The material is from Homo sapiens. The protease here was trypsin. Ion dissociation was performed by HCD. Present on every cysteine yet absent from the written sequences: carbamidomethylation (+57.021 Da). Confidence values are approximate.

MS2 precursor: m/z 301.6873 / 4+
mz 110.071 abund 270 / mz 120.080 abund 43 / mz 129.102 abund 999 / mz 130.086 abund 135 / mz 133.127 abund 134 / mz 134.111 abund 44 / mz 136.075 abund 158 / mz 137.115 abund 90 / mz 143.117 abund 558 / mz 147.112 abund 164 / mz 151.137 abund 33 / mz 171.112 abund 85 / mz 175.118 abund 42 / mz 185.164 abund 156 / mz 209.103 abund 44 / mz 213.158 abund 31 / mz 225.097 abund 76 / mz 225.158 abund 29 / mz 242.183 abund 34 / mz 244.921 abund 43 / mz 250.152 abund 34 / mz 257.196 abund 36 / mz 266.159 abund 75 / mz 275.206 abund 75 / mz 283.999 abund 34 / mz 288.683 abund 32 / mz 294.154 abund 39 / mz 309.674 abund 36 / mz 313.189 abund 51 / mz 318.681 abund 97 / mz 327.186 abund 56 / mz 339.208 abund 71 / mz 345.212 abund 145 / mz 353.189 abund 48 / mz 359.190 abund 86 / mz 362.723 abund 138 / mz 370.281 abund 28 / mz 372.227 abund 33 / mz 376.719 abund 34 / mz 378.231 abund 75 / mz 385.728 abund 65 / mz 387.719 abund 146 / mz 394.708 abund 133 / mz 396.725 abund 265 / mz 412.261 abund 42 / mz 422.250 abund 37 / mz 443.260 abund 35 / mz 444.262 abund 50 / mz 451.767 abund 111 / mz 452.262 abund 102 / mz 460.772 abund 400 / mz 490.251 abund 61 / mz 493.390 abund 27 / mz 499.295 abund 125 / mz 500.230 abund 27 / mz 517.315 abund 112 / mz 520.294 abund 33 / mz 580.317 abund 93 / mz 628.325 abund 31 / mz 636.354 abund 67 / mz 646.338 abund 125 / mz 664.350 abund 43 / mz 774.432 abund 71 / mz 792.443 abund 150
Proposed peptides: {"AVLKGVHSHKK": 0.99}
PTMs: none | Elemental formula: C54H94N18O13 | Calculated monoisotopic mass: 1202.7248 Da | Mass error: -3.9 ppm | Share of listed intensity explained: 72% | Cleavages seen: 9 of 10 | Source protein: Large ribosomal subunit protein uL23 (RPL23A, P62750) | Location: 27-37
Peak identities:
mz 110.071 abund 270 <immonium H> / mz 120.080 abund 43 <?> / mz 129.102 abund 999 <y1-H2O> / mz 130.086 abund 135 <y1-NH3> / mz 133.127 abund 134 <?> / mz 134.111 abund 44 <?> / mz 136.075 abund 158 <?> / mz 137.115 abund 90 <?> / mz 143.117 abund 558 <a2> / mz 147.112 abund 164 <y1> / mz 151.137 abund 33 <?> / mz 171.112 abund 85 <b2> / mz 175.118 abund 42 <?> / mz 185.164 abund 156 <int(VL-CO)> / mz 209.103 abund 44 <?> / mz 213.158 abund 31 <int(VL)> / mz 225.097 abund 76 <int(HS)> / mz 225.158 abund 29 <?> / mz 242.183 abund 34 <int(LK)> / mz 244.921 abund 43 <?> / mz 250.152 abund 34 <y4^2> / mz 257.196 abund 36 <y2-H2O> / mz 266.159 abund 75 <int(HK)> / mz 275.206 abund 75 <y2> / mz 283.999 abund 34 <?> / mz 288.683 abund 32 <?> / mz 294.154 abund 39 <int(GVH)> / mz 309.674 abund 36 <y5-H2O^2> / mz 313.189 abund 51 <?> / mz 318.681 abund 97 <y5^2> / mz 327.186 abund 56 <?> / mz 339.208 abund 71 <?> / mz 345.212 abund 145 <y9^3> / mz 353.189 abund 48 <int(SHK)> / mz 359.190 abund 86 <?> / mz 362.723 abund 138 <?> / mz 370.281 abund 28 <?> / mz 372.227 abund 33 <?> / mz 376.719 abund 34 <?> / mz 378.231 abund 75 <y10^3> / mz 385.728 abund 65 <?> / mz 387.719 abund 146 <y7-H2O^2> / mz 394.708 abund 133 <?> / mz 396.725 abund 265 <y7^2> / mz 412.261 abund 42 <y3> / mz 422.250 abund 37 <int(KGVH)> / mz 443.260 abund 35 <?> / mz 444.262 abund 50 <?> / mz 451.767 abund 111 <y8-H2O^2> / mz 452.262 abund 102 <y8-NH3^2> / mz 460.772 abund 400 <y8^2> / mz 490.251 abund 61 <int(HSHK)> / mz 493.390 abund 27 <?> / mz 499.295 abund 125 <y4> / mz 500.230 abund 27 <?> / mz 517.315 abund 112 <y9^2> / mz 520.294 abund 33 <?> / mz 580.317 abund 93 <?> / mz 628.325 abund 31 <?> / mz 636.354 abund 67 <y5> / mz 646.338 abund 125 <?> / mz 664.350 abund 43 <?> / mz 774.432 abund 71 <y7-H2O> / mz 792.443 abund 150 <y7>